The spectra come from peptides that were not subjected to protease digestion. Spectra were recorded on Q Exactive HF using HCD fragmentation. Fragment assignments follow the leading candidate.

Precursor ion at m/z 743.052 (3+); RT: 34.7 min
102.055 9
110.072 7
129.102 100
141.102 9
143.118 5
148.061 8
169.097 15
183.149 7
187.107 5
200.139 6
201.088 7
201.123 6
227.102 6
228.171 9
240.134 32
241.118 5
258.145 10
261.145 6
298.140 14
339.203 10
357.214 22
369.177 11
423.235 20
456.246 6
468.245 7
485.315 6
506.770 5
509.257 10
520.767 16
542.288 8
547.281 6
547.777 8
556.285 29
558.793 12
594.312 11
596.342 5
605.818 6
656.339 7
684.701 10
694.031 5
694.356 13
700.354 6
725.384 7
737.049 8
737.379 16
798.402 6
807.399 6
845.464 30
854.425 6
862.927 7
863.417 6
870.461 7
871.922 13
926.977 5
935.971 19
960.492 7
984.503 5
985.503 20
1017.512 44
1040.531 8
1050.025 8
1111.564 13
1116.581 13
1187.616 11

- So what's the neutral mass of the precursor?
  It is 2226.134 Da, since (m/z − 1.00728) × 3 gives that value.

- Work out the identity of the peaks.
  102.055: imm. E | 141.102: int PA-CO | 148.061: y1 | 169.097: int PA | 201.088: int AE | 227.102: int EP | 228.171: int VK | 240.134: b2-H2O | 241.118: b2-NH3 | 258.145: b2 | 261.145: y2 | 298.140: int EPA | 339.203: b3-H2O | 357.214: b3 | 369.177: int PAEA | 423.235: y6 2+ | 456.246: b8 2+ | 468.245: int PAEAV | 509.257: y8 2+ | 520.767: b9 2+ | 547.281: b10-H2O 2+ | 547.777: b10-NH3 2+ | 556.285: b10 2+ | 558.793: y9 2+ | 594.312: y10 2+ | 596.342: b5-H2O | 605.818: b11 2+ | 694.356: y12 2+ | 700.354: y18 3+ | 725.384: b6-H2O | 737.049: p-H2O 3+ | 737.379: p-NH3 3+ | 798.402: y14-H2O 2+ | 807.399: y14 2+ | 845.464: y6 | 854.425: b15-NH3 2+ | 862.927: b15 2+ | 871.922: y15 2+ | 926.977: b16 2+ | 935.971: y16 2+ | 960.492: y7 | 985.503: y17 2+ | 1017.512: y8 | 1040.531: b9 | 1050.025: y18 2+ | 1111.564: b10 | 1116.581: y9 | 1187.616: y10

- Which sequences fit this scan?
  KEVKEEPAEAVGDWRKNIE
Estimated confidence: 99%